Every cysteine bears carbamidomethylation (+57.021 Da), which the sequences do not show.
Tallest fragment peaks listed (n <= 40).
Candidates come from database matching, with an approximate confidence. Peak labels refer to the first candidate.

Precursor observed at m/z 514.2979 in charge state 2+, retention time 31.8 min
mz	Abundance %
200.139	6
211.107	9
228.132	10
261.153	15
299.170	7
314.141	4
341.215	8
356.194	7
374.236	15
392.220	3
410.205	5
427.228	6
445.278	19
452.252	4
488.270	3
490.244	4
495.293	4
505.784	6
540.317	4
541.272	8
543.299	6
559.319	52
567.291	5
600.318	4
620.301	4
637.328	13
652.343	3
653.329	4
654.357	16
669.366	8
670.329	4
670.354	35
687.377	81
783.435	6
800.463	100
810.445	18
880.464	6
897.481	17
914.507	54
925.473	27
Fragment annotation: 261.153 (y2 +NK) | 374.236 (y3 +I) | 445.278 (y4 +A) | 559.319 (y5 +N) | 687.377 (y6 +Q) | 800.463 (y7 +L) | 914.507 (y8 +N) | 228.132 (b2 +LN) | 341.215 (b3 +L) | 654.357 (b6 +QNA) | 670.354 (y6-NH3) | 783.435 (y7-NH3) | 392.220 (y7-NH3^2) | 897.481 (y8-NH3) | 211.107 (b2-NH3) | 452.252 (b4-NH3) | 637.328 (b6-NH3) | 200.139 (a2) | 505.784 (parent-NH3^2) | 299.170 (internal-NAI) | 356.194 (internal-NLQ) | 427.228 (internal-LQNA)
Ranking:
1. LNLQNAINK, probability 99%
PTMs: none; Molecular formula: C44H78N14O14; Monoisotopic mass: 1026.5822 Da; Precursor error: -0.9 ppm; Intensity explained: 80%; From protein: Crotonobetainyl-CoA reductase (NEF87_003131, A0ABY6HW85); Position in protein: 476-484; Species: Candidatus Lokiarchaeum; Observed mass: 1026.581 Da; Order taken from the database: N8-K9

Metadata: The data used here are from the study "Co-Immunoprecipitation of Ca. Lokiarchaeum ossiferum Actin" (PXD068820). Sample: Candidatus Lokiarchaeum ossiferum. Sample details: material: formaldehyde-crosslinked cell lysate; treatment: IgG beads (control); extract: immunoprecipitation, on-bead digest. The proteins had been digested by trypsin. The instrument used was timsTOF HT.